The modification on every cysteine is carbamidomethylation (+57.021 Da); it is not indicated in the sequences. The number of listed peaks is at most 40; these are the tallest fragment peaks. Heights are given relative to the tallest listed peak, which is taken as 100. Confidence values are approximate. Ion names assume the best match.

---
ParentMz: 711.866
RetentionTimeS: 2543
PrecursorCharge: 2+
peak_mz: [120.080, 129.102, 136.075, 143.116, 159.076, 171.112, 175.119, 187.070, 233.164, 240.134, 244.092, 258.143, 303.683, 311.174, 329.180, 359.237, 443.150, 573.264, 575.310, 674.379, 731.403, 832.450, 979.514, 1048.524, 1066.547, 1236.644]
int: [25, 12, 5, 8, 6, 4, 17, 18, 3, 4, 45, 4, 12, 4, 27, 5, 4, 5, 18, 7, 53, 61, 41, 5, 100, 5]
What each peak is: y(1) at 175.119; y(3) at 359.237; y(5) at 575.310; y(6) at 674.379; y(7) at 731.403; y(8) at 832.450; y(9) at 979.514; y(10) at 1066.547; y(12) at 1236.644; b(2) at 187.070; b(3) at 244.092; y(10)-H2O at 1048.524; b(6)-H2O at 573.264; a(2) at 159.076; internal GL-CO at 143.116; internal GL at 171.112; internal GLS-H2O at 240.134; internal GLS at 258.143; F immonium at 120.080
Best hit: GEGLSFTGVSEAIR (prob. 0.99)
Mods: none
Theoretical neutral mass: 1421.7151 Da
Source protein: DNA-directed RNA polymerase subunit beta' (rpoC, A0A0J5VZW8)
Residues: 522-535

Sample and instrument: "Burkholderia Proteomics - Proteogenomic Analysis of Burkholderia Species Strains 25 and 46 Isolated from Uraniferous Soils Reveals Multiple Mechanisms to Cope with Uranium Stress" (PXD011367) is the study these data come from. The sample comes from Burkholderia sp. H5.7(2011). The sample: strain: SRS-46; genome: SAMN08567954; material: cells; treatment: untreated (no uranium); dose: 0 µM uranium; time: 1 day; medium: 4 M medium with 0.04% yeast extract. The digestion used trypsin. Measurements were performed with Q Exactive as the instrument.